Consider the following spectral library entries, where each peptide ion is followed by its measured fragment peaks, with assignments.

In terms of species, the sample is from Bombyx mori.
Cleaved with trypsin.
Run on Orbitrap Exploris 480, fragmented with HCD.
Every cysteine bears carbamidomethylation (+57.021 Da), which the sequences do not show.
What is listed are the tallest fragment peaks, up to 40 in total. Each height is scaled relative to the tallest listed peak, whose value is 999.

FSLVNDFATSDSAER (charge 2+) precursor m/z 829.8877
159.092 <101>
173.129 <61> (int(SL-CO))
175.119 <217> (y1)
185.165 <156> (int(LV-CO))
201.124 <89> (int(SL))
207.113 <132> (a2)
213.160 <62> (int(LV))
217.098 <192> (b2-H2O)
235.109 <309> (b2)
258.144 <52>
301.129 <49>
329.145 <53> (int(VND))
330.182 <696> (b3-H2O)
332.132 <66>
348.195 <175> (b3)
362.203 <91>
419.266 <81>
462.232 <304> (y4)
472.279 <68>
520.276 <65>
577.264 <99> (y5)
586.281 <65>
664.291 <186> (y6)
702.315 <59>
765.338 <393> (y7)
780.389 <278>
836.376 <546> (y8)
935.421 <66>
966.463 <100>
983.445 <483> (y9)
1016.481 <93>
1034.490 <146>
1098.471 <342> (y10)
1152.572 <64>
1194.513 <52> (y11-H2O)
1195.495 <124> (y11-NH3)
1212.515 <999> (y11)
1214.504 <65>
1311.584 <337> (y12)
1424.671 <52> (y13)
Probability correct: 0.99

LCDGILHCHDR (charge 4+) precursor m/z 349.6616
155.093 <73>
157.134 <67>
166.062 <133>
171.023 <105>
175.119 <785> (y1)
185.056 <82>
201.123 <112>
222.095 <118>
223.156 <136> (int(LH-CO))
230.061 <167>
234.124 <103>
247.108 <281>
251.151 <281> (int(LH))
259.039 <65>
262.153 <68>
267.116 <185>
274.123 <99> (b2)
275.102 <170>
276.065 <111> (int(CD))
285.158 <64>
286.139 <98> (int(DGI))
290.147 <191> (y2)
294.122 <94> (y4^2)
298.097 <208> (int(HC))
333.088 <230> (int(CDG))
362.651 <869> (y5^2)
400.181 <72>
403.229 <319>
418.172 <73>
419.193 <319> (y6^2)
427.205 <307> (y3)
446.172 <106> (b4)
504.249 <135> (y8^2)
526.265 <109>
550.180 <69> (int(HCHD))
566.294 <359>
570.207 <84> (y4-NH3)
587.236 <999> (y4)
724.295 <427> (y5)
837.378 <207> (y6)
Probability correct: 0.99